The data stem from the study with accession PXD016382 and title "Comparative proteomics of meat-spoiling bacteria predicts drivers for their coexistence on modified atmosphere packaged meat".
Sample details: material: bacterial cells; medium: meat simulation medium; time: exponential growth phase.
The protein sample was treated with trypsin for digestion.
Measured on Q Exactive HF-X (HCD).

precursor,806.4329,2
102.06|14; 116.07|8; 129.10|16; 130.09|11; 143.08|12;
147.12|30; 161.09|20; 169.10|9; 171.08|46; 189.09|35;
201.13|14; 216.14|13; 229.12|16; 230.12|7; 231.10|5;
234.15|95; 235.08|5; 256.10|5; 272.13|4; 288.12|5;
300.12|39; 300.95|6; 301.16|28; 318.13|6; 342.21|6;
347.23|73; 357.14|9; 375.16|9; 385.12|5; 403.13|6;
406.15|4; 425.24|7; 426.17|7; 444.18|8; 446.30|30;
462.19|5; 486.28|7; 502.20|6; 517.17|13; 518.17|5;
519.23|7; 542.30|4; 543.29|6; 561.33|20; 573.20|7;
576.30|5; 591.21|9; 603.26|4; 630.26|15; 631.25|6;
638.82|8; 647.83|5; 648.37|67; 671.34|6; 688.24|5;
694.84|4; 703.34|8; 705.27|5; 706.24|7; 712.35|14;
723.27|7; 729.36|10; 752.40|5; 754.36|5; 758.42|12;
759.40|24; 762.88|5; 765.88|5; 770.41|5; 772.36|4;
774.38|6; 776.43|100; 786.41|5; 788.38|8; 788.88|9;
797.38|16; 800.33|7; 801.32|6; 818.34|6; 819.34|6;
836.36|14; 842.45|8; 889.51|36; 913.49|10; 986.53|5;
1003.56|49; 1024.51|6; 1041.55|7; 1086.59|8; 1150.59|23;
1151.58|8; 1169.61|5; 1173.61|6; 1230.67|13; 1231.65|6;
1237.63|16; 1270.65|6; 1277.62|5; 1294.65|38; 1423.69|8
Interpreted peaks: 301.16 y3+, 486.28 y5+, 729.36 y7+, 842.45 y8+, 913.49 y9+, 1041.55 y10+, 1169.61 y11+, 1270.65 y12+, 229.12 b2+, 342.21 b3+, 770.41 b7+, 1024.51 y10-NH3+, 576.30 y11-H2O++, 425.24 b4-H2O+, 752.40 b7-H2O+, 102.06 a1+, 201.13 a2+
Candidate sequences:
* EVLTQQALNEGKPAN, almost certain, 98%
Molecular formula: C68H114N20O25; Explained intensity: 11%; Bond coverage: 9 of 14; Protein match: Elongation factor Ts (tsf, A0A1D2K631); Termini: one end was not made by the enzyme